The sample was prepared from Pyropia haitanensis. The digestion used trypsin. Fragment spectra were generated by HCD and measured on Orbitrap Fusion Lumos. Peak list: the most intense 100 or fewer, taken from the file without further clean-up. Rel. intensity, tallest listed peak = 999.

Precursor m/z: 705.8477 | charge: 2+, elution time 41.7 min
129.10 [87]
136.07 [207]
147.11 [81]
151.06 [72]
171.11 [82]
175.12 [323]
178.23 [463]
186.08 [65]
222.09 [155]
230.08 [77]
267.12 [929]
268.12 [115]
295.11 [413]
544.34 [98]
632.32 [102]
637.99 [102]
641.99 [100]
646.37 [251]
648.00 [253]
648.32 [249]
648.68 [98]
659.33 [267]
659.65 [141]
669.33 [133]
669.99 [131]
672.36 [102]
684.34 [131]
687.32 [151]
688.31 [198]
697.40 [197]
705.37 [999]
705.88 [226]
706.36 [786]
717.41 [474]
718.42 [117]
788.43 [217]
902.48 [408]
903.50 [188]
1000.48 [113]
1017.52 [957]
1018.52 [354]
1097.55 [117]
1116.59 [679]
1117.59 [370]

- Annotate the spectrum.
  y1: 175.12
y5: 646.37
y6: 717.41
y7: 788.43
y8: 902.48
y9: 1017.52
y10: 1116.59
b2: 295.11
y9-17: 1000.48
a2: 267.12
int. DN: 230.08
Y immonium: 136.07
y6 iso1: 718.42
y9 iso1: 1018.52
y10 iso1: 1117.59

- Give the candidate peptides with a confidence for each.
  MYVDNAAMQLVR, 0.99

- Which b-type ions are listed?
  b2.

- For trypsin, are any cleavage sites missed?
  It has none.